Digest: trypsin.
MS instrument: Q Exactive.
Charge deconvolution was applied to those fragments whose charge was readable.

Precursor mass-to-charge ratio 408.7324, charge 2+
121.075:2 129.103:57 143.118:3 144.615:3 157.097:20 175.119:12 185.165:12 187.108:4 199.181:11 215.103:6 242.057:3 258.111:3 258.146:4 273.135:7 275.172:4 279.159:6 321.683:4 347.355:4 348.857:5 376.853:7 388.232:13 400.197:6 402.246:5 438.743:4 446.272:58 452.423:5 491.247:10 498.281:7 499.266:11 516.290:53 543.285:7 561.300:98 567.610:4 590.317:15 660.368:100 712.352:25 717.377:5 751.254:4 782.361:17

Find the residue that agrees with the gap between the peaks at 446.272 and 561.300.
Gap 115.028: aspartate (D), residue mass 115.027.

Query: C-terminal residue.
R (arginine).

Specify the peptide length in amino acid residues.
8 residues long.

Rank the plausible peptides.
{"GVVDTAVR": "secure"}

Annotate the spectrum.
a2 129.10
b2 157.10
y1 175.12
int VD-CO 187.11
int VD 215.10
y6-H2O^2 321.68
y4 446.27
y5 561.30
y6 660.37

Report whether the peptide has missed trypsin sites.
Zero.

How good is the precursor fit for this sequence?
The deviation from the calculated m/z of 408.7323 is +0.2 ppm.

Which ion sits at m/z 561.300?
At m/z 561.300 the ion is y5, which denotes the last 5 residues (DTAVR), charge 1+.

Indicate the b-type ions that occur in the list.
b2.